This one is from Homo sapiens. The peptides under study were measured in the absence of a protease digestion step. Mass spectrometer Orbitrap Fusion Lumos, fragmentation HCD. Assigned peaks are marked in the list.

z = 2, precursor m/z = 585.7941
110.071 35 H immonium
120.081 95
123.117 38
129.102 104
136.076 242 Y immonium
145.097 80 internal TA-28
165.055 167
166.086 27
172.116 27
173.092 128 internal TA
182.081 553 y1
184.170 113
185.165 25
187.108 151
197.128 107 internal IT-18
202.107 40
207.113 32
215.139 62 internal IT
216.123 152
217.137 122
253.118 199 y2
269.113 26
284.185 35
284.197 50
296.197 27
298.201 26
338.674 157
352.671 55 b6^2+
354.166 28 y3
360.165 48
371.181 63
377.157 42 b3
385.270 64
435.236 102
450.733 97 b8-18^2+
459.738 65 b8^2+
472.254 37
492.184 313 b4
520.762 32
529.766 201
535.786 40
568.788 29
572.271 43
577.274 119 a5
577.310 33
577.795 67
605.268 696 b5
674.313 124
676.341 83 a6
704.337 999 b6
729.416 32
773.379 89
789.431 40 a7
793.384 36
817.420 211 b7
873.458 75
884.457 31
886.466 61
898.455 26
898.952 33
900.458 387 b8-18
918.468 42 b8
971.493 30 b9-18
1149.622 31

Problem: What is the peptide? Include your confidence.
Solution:
* [Gln->pyro-Glu]-QQHDIVITAY | 0.99

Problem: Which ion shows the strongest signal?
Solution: The ion b6 accounts for m/z 704.337: the first 6 residues (QQHDIV), charge 1+.

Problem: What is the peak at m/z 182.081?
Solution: The peak at m/z 182.081 is y1: the last residue (Y), charge 1+.

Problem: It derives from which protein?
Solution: Aldo-keto reductase family 1 member D1 (AKR1D1, P51857), residues 210 to 219.